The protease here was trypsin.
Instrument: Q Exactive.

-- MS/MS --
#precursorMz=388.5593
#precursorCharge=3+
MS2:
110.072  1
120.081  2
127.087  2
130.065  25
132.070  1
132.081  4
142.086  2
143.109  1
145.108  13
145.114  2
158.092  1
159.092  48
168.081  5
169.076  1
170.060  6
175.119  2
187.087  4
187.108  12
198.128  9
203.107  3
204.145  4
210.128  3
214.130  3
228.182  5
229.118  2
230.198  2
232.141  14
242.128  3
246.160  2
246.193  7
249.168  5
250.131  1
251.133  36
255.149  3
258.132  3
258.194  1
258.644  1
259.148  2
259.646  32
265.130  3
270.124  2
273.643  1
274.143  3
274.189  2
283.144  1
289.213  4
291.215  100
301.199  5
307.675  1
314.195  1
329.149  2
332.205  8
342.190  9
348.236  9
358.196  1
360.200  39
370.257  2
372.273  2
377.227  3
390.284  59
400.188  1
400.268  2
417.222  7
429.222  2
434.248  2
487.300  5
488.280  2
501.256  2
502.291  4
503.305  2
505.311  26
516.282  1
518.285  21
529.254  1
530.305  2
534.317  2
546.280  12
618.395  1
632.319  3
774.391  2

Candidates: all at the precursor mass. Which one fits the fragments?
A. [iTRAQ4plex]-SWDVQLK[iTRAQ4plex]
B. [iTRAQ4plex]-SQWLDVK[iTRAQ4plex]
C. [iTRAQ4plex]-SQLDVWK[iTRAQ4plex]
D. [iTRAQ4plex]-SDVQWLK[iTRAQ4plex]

B. The counts of b and y ions that match are 3 for A, 8 for B, 3 for C and 2 for D.

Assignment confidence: almost certain
Fragment annotation: 291.215 (y1), 390.284 (y2), 505.311 (y3), 618.395 (y4), 232.141 (b1), 360.200 (b2), 546.280 (b3), 774.391 (b5), 274.189 (y1-NH3), 372.273 (y2-H2O), 487.300 (y3-H2O), 488.280 (y3-NH3), 342.190 (b2-H2O), 529.254 (b3-NH3), 204.145 (a1), 332.205 (a2), 518.285 (a3), 229.118 (LD internal), 159.092 (Imm-W), 145.108 (whole tag)